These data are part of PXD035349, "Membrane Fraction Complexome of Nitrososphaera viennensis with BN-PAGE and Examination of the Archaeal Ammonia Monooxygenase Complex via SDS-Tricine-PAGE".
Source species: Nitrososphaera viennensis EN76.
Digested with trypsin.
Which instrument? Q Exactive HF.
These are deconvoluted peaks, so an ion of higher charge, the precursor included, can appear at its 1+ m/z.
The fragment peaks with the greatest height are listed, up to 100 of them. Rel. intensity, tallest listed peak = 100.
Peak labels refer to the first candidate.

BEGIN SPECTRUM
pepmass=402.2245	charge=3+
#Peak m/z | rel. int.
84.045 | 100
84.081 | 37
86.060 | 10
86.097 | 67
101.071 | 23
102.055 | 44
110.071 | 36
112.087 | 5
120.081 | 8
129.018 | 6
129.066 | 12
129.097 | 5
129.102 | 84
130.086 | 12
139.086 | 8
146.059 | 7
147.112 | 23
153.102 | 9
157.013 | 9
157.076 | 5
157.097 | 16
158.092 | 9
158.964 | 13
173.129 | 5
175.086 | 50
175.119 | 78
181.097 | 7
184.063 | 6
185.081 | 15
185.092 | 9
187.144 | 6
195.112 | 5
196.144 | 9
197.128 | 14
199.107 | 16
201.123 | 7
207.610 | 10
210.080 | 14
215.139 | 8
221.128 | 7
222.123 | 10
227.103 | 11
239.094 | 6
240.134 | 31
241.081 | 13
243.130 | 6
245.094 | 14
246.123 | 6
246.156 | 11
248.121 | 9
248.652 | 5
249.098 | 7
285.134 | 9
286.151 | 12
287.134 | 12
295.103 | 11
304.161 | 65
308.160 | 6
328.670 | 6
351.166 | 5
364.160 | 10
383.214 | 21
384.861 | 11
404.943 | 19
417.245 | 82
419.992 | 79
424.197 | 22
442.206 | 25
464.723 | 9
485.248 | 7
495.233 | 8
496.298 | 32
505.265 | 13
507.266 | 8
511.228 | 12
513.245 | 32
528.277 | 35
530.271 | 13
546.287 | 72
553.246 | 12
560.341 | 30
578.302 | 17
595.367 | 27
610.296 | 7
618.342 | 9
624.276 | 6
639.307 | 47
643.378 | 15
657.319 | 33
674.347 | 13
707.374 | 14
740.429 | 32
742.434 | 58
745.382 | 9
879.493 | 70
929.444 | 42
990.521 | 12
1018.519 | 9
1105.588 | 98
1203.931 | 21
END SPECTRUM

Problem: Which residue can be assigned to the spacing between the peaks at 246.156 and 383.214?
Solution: It works out to 137.058, which fits histidine (H) (residue mass 137.059).

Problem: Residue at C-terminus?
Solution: It is arginine (R).

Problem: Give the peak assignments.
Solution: {"175.119": "y1 +R", "246.156": "y2 +A", "383.214": "y3 +H", "496.298": "y4 +L", "248.652": "y4^2", "595.367": "y5 +V", "742.434": "y6 +F", "879.493": "y7 +H", "1105.588": "y9 +PE", "197.128": "b2 +VP", "610.296": "b5 +EHF", "158.092": "y1-NH3", "990.521": "y8-H2O", "308.160": "b3-H2O", "364.160": "internal-PEH", "511.228": "internal-PEHF", "513.245": "internal-EHFV", "84.045": "Imm-E-H2O", "86.097": "Imm-L/I", "102.055": "Imm-E", "110.071": "Imm-H", "112.087": "Imm-R-NH3", "120.081": "Imm-F"}

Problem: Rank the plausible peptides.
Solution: VPEHFVLHAR (confidence 99%)

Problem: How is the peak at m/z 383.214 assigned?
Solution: Assignment for m/z 383.214: y3, i.e. the last 3 residues (HAR), charge 1+.

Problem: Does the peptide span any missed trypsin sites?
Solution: No missed cleavages.

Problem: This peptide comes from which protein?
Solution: Peptide/opine/nickel ABC uptake transporter, permease protein (dppC, A0A060HKX8), residues 90 to 99.